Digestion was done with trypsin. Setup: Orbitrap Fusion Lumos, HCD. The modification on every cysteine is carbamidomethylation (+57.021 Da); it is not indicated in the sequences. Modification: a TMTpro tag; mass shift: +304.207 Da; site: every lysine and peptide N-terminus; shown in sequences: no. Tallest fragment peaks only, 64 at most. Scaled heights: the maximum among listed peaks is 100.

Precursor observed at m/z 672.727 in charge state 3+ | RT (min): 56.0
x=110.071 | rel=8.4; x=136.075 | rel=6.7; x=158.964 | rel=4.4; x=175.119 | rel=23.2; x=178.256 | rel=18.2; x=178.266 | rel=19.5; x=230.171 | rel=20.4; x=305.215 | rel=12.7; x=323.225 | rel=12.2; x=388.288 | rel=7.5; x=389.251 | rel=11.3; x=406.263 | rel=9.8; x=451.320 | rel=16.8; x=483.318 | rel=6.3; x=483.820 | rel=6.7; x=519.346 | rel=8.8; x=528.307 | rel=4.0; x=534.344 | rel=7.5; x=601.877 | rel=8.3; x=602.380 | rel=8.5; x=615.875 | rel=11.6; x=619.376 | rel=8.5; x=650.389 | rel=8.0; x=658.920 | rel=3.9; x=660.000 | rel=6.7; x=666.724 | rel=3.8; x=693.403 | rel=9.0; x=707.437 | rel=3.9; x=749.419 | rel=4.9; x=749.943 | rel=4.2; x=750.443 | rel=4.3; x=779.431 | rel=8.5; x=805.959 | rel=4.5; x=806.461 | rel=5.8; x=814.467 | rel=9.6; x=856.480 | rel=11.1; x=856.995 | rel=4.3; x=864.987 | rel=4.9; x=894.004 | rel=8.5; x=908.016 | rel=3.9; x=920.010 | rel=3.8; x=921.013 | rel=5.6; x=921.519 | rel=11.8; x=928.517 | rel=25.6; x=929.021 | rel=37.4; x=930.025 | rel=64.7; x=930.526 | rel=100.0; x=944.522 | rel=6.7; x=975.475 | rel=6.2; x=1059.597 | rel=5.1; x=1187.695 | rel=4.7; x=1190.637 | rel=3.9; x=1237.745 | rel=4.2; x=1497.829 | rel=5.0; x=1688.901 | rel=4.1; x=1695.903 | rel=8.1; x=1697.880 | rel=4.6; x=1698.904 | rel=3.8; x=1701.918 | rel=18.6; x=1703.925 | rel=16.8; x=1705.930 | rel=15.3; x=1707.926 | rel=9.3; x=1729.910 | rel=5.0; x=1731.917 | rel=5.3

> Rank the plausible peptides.
- TLMESSKLETIR - 99%

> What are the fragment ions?
- 175.119: y1
- 305.215: whole tag
- 389.251: y3
- 406.263: b1
- 519.346: b2
- 619.376: y8^2
- 650.389: b3
- 666.724: prec-H2O^3
- 693.403: b7^2
- 749.419: y10^2
- 749.943: b8^2
- 750.443: b8^2+i
- 779.431: b4
- 805.959: y11^2
- 806.461: y11^2+i
- 814.467: b9^2
- 856.480: b10-NH3^2
- 864.987: b10^2
- 1237.745: y8
- 1497.829: y10